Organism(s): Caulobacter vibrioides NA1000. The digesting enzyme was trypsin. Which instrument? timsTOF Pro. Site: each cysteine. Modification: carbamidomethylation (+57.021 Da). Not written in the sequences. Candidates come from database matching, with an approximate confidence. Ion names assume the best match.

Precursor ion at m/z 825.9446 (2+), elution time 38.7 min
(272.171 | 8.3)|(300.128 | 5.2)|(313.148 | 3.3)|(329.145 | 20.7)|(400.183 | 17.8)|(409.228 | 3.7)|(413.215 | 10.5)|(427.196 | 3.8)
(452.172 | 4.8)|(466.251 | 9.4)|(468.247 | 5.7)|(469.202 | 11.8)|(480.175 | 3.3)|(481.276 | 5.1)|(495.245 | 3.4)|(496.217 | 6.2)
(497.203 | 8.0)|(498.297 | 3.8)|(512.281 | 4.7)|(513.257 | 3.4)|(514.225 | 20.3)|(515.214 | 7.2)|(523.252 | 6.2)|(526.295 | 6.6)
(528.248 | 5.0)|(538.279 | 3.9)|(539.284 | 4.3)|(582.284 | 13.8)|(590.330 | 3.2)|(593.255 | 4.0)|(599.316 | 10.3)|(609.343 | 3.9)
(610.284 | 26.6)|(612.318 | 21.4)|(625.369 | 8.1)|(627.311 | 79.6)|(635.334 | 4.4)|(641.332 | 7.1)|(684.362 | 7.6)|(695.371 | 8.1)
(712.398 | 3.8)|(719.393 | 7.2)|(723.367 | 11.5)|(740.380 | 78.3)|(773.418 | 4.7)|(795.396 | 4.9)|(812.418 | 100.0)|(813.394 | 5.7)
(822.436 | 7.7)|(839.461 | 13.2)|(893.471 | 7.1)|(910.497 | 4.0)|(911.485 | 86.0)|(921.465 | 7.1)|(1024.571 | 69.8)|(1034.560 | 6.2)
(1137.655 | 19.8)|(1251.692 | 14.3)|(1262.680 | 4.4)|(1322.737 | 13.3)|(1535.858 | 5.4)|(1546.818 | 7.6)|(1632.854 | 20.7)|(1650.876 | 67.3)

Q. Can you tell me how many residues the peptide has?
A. 16 residues long.

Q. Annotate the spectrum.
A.
y(2) 272.171
y(3) 409.228
y(4) 466.251
y(6) 684.362
y(8) 812.418
y(9) 911.485
y(10) 1024.571
y(11) 1137.655
y(12) 1251.692
y(13) 1322.737
y(15) 1535.858
b(3) 329.145
b(4) 400.183
b(5) 514.225
b(6) 627.311
b(8) 839.461
b(9) 910.497
y(8)-NH3 795.396
b(5)-H2O 496.217
b(5)-NH3 497.203
b(6)-NH3 610.284
b(7)-NH3 723.367
b(8)-NH3 822.436
b(9)-NH3 893.471
a(6) 599.316
p 1650.876
int(NAN) 300.128
int(NANL) 413.215

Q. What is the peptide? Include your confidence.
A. DVNANLLVAGAFGHPR
Certainty: 99%

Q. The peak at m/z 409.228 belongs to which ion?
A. m/z 409.228 corresponds to y(3), i.e. the last 3 residues (HPR), charge 1+.

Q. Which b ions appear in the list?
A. b3, b4, b5, b6, b8 and b9.